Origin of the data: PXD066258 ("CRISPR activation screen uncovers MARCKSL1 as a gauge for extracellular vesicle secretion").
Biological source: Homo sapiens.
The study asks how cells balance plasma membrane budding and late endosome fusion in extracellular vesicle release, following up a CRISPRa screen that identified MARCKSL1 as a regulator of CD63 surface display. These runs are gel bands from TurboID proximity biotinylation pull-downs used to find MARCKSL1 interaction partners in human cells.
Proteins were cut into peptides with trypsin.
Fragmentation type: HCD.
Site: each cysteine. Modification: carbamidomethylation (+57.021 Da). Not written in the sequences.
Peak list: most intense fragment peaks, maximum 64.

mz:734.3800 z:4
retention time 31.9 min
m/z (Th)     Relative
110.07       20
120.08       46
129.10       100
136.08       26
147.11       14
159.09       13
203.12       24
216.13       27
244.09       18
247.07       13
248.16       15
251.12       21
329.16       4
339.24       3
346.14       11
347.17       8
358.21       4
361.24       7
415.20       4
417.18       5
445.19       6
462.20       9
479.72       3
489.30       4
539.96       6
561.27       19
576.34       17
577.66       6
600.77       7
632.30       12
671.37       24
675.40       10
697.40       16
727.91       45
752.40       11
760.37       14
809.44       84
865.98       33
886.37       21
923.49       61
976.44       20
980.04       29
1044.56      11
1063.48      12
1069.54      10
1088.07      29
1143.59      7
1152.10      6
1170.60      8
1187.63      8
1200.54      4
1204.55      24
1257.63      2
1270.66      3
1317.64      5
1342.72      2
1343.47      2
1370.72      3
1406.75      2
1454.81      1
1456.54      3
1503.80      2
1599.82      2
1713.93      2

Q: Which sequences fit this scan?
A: SKMDVAQSELDIYLSRHNTAVSQLTK
P(correct): 99%

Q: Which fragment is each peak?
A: 110.07 imm(H), 129.10 y(1)-H2O, 136.08 imm(Y), 147.11 y(1), 216.13 b(2), 247.07 internal-MD, 248.16 y(2), 329.16 b(3)-H2O, 346.14 internal-MDV, 347.17 b(3), 361.24 y(3), 415.20 b(8)-H2O++, 417.18 internal-MDVA, 445.19 internal-SELD, 462.20 b(4), 479.72 b(9)-H2O++, 489.30 y(4), 539.96 y(14)+++, 561.27 b(5), 576.34 y(5), 577.66 y(15)+++, 632.30 b(6), 671.37 y(12)++, 675.40 y(6), 727.91 y(13)++, 760.37 b(7), 809.44 y(14)++, 865.98 y(15)++, 923.49 y(16)++, 976.44 b(9), 980.04 y(17)++, 1044.56 y(18)++, 1088.07 y(19)++, 1143.59 y(20)-NH3++, 1152.10 y(20)++, 1204.55 b(11), 1317.64 b(12), 1454.81 y(13), 1713.93 y(15)-NH3